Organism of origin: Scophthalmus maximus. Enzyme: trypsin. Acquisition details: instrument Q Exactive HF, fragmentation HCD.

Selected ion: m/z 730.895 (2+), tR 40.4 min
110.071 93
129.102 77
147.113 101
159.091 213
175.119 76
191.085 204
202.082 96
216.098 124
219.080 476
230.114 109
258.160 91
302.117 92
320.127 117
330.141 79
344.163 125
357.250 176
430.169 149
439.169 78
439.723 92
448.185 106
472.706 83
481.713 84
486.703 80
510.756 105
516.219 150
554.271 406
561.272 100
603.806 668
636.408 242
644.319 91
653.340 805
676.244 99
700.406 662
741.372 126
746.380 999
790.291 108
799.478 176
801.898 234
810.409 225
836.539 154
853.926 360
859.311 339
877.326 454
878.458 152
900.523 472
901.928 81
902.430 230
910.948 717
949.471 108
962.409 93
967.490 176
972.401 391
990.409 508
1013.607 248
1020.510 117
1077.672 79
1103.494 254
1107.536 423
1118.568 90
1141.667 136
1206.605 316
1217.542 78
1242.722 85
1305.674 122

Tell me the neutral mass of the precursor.
Result 1459.775 Da; calc: (m/z − 1.00728) × 2.

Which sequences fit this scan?
- M(ox)ATQLTVPVM(ox)PIK (99%)

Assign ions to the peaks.
y1 +K at 147.113, y3 +PI at 357.250, y6 +PVM(ox) at 700.406, y7 +V at 799.478, y8 +T at 900.523, y9 +L at 1013.607, y10 +Q at 1141.667, y11 +T at 1242.722, b2 +M(ox)A at 219.080, b3 +T at 320.127, b4 +Q at 448.185, b5 +L at 561.272, y1-H2O at 129.102, y6-CH4SO at 636.408, y10-CH4SO at 1077.672, b3-H2O at 302.117, a2 at 191.085, int PVM(ox) at 344.163

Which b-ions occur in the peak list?
b2, b3, b4 and b5.

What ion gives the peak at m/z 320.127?
The ion b3 accounts for m/z 320.127: the first 3 residues (MAT), charge 1+.

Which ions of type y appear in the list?
y1, y3, y6, y7, y8, y9, y10 and y11.